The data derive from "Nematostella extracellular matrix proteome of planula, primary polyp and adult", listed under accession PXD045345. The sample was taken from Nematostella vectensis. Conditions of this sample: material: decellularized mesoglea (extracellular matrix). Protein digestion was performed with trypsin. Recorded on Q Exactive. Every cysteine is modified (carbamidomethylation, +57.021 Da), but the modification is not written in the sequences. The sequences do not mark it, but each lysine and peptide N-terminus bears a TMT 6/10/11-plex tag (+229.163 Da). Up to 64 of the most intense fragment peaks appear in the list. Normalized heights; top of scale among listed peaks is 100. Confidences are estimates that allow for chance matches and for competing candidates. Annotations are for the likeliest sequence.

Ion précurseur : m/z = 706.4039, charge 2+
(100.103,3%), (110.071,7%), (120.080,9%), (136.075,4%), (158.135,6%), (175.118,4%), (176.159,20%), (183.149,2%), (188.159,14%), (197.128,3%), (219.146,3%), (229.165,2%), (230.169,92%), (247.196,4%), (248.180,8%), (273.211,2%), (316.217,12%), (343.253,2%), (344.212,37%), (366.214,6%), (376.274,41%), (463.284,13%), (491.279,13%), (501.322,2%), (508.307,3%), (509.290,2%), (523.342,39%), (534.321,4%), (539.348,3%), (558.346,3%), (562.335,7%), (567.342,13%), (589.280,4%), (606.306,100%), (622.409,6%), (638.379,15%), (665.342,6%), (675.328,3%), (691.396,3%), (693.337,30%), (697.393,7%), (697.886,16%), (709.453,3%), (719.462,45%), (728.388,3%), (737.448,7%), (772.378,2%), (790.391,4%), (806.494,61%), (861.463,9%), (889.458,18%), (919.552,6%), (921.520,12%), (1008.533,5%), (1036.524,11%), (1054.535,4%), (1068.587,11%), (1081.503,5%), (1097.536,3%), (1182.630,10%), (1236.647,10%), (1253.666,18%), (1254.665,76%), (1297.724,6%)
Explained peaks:
* 606.306 = b3
* 230.169 = whole tag
* 806.494 = y5
* 719.462 = y4
* 376.274 = y1
* 523.342 = y2
* 344.212 = b1
* 693.337 = b4
* 889.458 = b6
* 697.886 = prec-NH3²⁺
* 491.279 = b2
* 463.284 = a2
* 921.520 = y6
* 316.217 = a1
* 1068.587 = y7
* 1036.524 = b7
* 120.080 = immonium F
* 861.463 = a6
* 697.393 = prec-H2O²⁺
* 665.342 = a4
* 622.409 = y3
* 1008.533 = a7
* 790.391 = b5
* 589.280 = b3-NH3
* 675.328 = b4-H2O
* 197.128 = internal PV
* 772.378 = b5-H2O
Plausible peptides:
#1 NFDSPVFK: confident, 99%
Formula: C61[13C]8H104N12[15N]2O17
Mass error: +1.4 ppm
Explained intensity: 68%
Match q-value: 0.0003
Protein: Uncharacterized protein (NEMVEDRAFT_v1g248083, A7SYH4)
Measured neutral mass: 1410.793 Da
Order taken from the database: none